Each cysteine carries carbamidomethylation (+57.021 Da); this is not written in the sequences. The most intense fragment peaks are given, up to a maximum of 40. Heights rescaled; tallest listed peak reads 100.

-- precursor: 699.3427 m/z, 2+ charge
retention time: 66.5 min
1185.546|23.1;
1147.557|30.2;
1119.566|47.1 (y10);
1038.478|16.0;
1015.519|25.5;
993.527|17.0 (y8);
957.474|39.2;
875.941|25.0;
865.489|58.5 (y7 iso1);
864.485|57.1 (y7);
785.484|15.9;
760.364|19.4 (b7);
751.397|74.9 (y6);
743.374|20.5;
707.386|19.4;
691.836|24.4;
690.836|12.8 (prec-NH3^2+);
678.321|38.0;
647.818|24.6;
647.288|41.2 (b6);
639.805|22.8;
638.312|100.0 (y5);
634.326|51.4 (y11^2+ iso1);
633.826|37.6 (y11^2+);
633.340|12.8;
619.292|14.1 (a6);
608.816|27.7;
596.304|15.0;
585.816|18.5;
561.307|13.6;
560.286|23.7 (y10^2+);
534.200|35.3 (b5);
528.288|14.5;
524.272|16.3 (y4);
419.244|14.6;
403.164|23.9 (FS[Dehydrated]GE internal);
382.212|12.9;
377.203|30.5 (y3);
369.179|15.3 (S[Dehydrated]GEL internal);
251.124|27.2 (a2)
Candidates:
* MFS[Dehydrated]GELINFTEK, fairly high
Elemental formula: C64H96N14O19S
Monoisotopic mass: 1396.6697 Da
Precursor error: +0.8 ppm
Order not fixed by the main ion series: S3-G4, T10-K12

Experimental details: Derived from Adineta vaga. Conditions of this sample: material: whole animal soluble protein extract. Cleavage enzyme: trypsin. Instrument: timsTOF Pro.